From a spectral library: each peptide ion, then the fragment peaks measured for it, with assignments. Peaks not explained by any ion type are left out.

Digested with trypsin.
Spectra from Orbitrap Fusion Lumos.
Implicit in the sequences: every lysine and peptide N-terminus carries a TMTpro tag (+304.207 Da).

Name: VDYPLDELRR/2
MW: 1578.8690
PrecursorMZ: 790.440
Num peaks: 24
175.119 59 y1
305.214 17 whole tag
376.289 10 a1
399.232 7 internal-ELR
404.283 30 b1
444.304 13 y3
449.759 8 y7²⁺
519.310 100 b2
531.288 18 y8²⁺
555.337 8 y4-H2O
556.318 9 y4-NH3
573.345 31 y4
654.377 8 a3
682.373 24 b3
781.439 38 p-H2O²⁺
781.927 75 p-NH3²⁺
898.507 8 y7
1007.536 27 b6
1043.561 20 y8-H2O
1044.547 27 y8-NH3
1061.572 45 y8
1136.580 15 b7
1377.769 8 a9
1405.763 27 b9
Assignment confidence: very strong, 98%

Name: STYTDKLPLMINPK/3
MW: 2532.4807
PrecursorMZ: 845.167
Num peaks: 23
305.214 14 whole tag
342.184 5 internal-PLM
392.247 8 b1
451.318 16 y1
493.296 4 b2
548.372 100 y2
652.870 32 b6²⁺
656.355 6 b3
662.415 42 y3
709.412 54 b7²⁺
757.405 5 b4
757.938 10 b8²⁺
775.500 14 y4
814.481 34 b9²⁺
872.429 24 b5
880.000 16 b10²⁺
906.540 9 y5
936.544 9 b11²⁺
993.566 13 b12²⁺
1019.625 4 y6
1116.673 30 y7
1304.732 8 b6
1417.816 12 b7
Assignment confidence: very strong, 99%